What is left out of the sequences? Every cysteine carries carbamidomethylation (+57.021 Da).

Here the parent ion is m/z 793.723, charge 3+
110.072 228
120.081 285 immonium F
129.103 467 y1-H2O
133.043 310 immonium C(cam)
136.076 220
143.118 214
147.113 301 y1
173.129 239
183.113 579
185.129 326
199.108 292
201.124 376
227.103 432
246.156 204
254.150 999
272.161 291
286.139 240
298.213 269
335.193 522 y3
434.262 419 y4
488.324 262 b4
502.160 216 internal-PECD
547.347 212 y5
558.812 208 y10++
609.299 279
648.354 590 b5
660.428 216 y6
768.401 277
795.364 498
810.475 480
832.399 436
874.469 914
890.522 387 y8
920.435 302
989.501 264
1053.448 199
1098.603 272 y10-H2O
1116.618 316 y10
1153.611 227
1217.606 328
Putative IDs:
1. KFVLCPECDNPETELIVSTK | 90%
PTMs: only the fixed ones
Molecular formula: C103H167N25O35S2
Theoretical neutral mass: 2378.1498 Da
Share of listed intensity explained: 35%
Order not fixed by the main ion series: K1-L4, P6-N10, P11-E12, T13-E14, S18-T19

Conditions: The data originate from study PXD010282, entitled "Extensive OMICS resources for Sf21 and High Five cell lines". Organisms in this study: Spodoptera frugiperda and Trichoplusia ni. Sample details: strain: Sf21; material: cells; extract: tryptic peptides, high pH reversed-phase prefractionated; method: MaxQuant Andromeda peak list, HCD FTMS. The proteins were cleaved with trypsin. Processing: isotope clusters collapsed and converted to charge 1; other peaks left as measured.